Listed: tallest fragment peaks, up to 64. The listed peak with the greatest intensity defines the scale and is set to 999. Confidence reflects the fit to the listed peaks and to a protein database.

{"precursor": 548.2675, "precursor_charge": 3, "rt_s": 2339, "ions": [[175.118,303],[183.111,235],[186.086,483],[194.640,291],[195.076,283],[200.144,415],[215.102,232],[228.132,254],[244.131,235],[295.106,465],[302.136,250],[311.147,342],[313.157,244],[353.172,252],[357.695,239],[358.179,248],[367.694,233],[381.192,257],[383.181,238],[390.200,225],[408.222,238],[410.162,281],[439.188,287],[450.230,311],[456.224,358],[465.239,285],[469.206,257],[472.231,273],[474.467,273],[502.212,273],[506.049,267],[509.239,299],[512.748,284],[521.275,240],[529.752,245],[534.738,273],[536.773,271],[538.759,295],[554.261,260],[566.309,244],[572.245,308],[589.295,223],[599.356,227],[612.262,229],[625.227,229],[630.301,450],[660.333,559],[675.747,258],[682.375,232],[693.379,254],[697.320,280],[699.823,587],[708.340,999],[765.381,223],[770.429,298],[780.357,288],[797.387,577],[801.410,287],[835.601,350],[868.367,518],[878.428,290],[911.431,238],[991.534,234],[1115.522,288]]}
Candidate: NIGVSNFNHEQLDR (99%)
Elemental formula: C69H107N23O24
Error: -3.2 ppm
Intensity explained: 27%
Cleavages seen: 7 of 13
Stretches of unproven order: N1-I2, G3-V4, S5-N6, E10-D13
Assignments: 175.118 is y1, 660.333 is y5, 797.387 is y6, 911.431 is y7, 456.224 is y7++, 529.752 is y8++, 630.301 is y10++, 708.340 is y12++, 228.132 is b2, 780.357 is y6-NH3, 390.200 is y6-H2O++, 699.823 is y12-NH3++, 244.131 is int(GVS)

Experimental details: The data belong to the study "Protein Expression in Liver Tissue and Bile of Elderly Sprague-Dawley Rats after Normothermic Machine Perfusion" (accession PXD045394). Sample origin: Rattus norvegicus. Conditions of this sample: strain: Sprague-Dawley; material: liver tissue. Peptides were generated by digestion with trypsin. MS instrument: impact II.